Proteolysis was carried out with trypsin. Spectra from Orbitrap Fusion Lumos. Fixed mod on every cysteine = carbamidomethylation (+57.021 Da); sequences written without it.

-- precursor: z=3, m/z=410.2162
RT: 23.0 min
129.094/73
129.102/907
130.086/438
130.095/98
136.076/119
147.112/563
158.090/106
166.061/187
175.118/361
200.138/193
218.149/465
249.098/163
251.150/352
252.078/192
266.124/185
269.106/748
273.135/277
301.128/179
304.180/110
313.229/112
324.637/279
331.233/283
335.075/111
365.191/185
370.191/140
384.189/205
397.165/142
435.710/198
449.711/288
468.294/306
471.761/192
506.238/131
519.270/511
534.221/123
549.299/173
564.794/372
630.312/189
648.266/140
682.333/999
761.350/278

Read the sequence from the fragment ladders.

The precursor's neutral mass is 1227.627 Da, given m/z 410.2162 and charge 3+.

Series: y; read from: C-terminus; start: water plus a proton (19.018):
y1 147.112: +128.094 = K
y2 218.149: +71.037 = A
y3 331.233: +113.084 = L/I
y4 468.294: +137.061 = H
Last y ion to MH+: 760.34 = an unassigned stretch

The b series is read from the N-terminus and starts from a proton (1.007):
b2 269.106: +268.099 = a gap that fits H + M (order open)
b3 397.165: +128.059 = Q
b4 534.221: +137.056 = H
b5 648.266: +114.045 = N
b6 761.350: +113.084 = L/I

These singly charged ions give only part of the sequence: [gap 268.099]QHNLHLAK. L = Leu or Ile.

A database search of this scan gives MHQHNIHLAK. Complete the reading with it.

The gap of 268.099 is MH, calculated 268.099.
Its calculated mass is 1227.629 Da, and the precursor gives 1227.627.

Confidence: 99%
Labelled peaks: 129.102 is y1-H2O | 130.086 is y1-NH3 | 147.112 is y1 | 200.138 is y2-H2O | 218.149 is y2 | 269.106 is b2 | 324.637 is b5++ | 331.233 is y3 | 365.191 is int HNI | 397.165 is b3 | 449.711 is b7++ | 468.294 is y4 | 534.221 is b4 | 549.299 is y9++ | 648.266 is b5 | 761.350 is b6